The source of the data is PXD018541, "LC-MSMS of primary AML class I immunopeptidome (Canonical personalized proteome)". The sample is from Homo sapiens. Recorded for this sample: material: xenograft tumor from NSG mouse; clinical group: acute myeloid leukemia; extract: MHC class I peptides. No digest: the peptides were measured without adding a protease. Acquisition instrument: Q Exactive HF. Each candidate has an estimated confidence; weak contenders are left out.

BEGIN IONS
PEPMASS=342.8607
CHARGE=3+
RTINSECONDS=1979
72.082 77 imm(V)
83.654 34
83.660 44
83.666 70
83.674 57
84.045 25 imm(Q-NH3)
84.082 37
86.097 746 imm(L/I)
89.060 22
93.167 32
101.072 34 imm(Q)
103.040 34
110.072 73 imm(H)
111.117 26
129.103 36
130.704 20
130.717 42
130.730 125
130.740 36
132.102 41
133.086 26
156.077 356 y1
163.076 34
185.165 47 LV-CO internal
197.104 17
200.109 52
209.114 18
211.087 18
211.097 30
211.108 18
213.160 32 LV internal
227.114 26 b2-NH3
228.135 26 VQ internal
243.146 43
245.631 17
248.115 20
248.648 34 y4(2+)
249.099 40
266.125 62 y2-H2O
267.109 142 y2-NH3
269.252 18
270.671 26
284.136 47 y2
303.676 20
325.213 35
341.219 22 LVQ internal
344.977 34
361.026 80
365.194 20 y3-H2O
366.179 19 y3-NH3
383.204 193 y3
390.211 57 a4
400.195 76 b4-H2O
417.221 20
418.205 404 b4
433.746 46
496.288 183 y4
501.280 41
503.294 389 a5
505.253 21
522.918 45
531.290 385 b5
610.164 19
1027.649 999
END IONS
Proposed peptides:
  SRSSILVQH (very high, 99%)
Mods: none
Molecular formula: C43H75N15O14
Monoisotopic mass: 1025.5618 Da
Mass error: -1.5 ppm
Share of listed intensity explained: 59%
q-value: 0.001
Protein: Zinc finger protein 24 (ZNF24, P17028)
Location: 289-297
Protein's organism: Homo sapiens
Neutral mass: 1025.560 Da